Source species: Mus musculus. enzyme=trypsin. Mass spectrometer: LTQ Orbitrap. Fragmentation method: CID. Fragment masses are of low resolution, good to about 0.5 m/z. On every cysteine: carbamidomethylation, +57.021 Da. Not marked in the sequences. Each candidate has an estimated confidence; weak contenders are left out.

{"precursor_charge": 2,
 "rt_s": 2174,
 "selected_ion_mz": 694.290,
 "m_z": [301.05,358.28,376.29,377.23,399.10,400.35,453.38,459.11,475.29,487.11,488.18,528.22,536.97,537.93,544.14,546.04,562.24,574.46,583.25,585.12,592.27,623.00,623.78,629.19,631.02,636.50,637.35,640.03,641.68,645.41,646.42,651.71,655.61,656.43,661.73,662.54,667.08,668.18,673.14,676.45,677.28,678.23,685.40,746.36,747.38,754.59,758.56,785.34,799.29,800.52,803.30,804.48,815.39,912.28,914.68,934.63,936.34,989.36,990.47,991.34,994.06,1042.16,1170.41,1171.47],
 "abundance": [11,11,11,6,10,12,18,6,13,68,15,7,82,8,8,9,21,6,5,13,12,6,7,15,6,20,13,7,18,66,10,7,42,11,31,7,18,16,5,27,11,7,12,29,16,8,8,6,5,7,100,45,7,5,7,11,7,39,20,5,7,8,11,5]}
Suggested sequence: GCT[Phospho]WGPSSVQTK
Match probability: 0.99
Modifications: phosphorylation on T3
Formula: C55H87N16O22PS
Calculated mass: 1386.5639 Da
Cleavages seen: 7 of 11
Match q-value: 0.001
From protein: Mitogen-activated protein kinase kinase kinase 21 (Map3k21, Q8VDG6)
Position in protein: 574-585
Organism: Mus musculus
Precursor neutral mass: 1386.565 Da
Peak identities: 376.29 y3+, 475.29 y4+, 562.24 y5+, 746.36 y7+, 803.30 y8+, 989.36 y9+, 1170.41 y10+, 399.10 b3+, 585.12 b4+, 785.34 y8-H2O+, 536.97 y10-H3PO4++, 301.05 b3-H3PO4+, 487.11 b4-H3PO4+, 544.14 b5-H3PO4+, 815.39 b8-H3PO4+, 645.41 prec-H3PO4++, 685.40 prec-H2O++, 488.18 b4-H3PO4+ isotope, 747.38 y7+ isotope, 804.48 y8+ isotope, 990.47 y9+ isotope, 1171.47 y10+ isotope